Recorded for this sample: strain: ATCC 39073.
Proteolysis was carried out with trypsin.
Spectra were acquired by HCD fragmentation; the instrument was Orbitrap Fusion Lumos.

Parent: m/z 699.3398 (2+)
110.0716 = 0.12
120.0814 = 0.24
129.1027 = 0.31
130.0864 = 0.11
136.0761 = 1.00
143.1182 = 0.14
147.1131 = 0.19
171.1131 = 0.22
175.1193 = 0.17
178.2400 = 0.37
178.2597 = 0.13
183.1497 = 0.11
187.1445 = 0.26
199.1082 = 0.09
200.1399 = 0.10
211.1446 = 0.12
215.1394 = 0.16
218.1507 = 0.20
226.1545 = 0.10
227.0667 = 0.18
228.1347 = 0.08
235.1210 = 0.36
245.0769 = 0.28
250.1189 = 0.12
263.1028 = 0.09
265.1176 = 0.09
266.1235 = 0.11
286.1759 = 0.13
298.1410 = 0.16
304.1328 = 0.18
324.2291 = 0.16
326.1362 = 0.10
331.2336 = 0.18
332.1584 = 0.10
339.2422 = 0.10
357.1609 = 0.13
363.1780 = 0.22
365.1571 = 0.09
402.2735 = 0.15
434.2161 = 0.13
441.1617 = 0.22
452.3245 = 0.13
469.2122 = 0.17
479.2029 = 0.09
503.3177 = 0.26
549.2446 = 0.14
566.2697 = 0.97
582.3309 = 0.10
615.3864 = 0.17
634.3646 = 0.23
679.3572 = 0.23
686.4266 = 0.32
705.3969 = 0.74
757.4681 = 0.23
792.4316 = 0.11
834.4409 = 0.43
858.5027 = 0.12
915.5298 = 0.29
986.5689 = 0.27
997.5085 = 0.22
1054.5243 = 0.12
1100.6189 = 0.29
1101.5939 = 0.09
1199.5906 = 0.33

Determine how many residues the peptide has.
Its length is 12 residues.

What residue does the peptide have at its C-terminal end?
Residue: asparagine (N).

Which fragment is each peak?
332.1584 y3 +QAN; 469.2122 y4 +H; 566.2697 y5 +P; 679.3572 y6 +I; 792.4316 y7 +L; 1054.5243 y9 +DF; 245.0769 b2 +ED; 549.2446 y5-NH3; 227.0667 b2-H2O; 326.1362 b3-H2O; 441.1617 b4-H2O; 324.2291 internal-LIP; 363.1780 internal-PHQ; 434.2161 internal-PHQA; 110.0716 imm(H); 120.0814 imm(F)

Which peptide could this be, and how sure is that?
EDVDFLIPHQAN, firm, 99%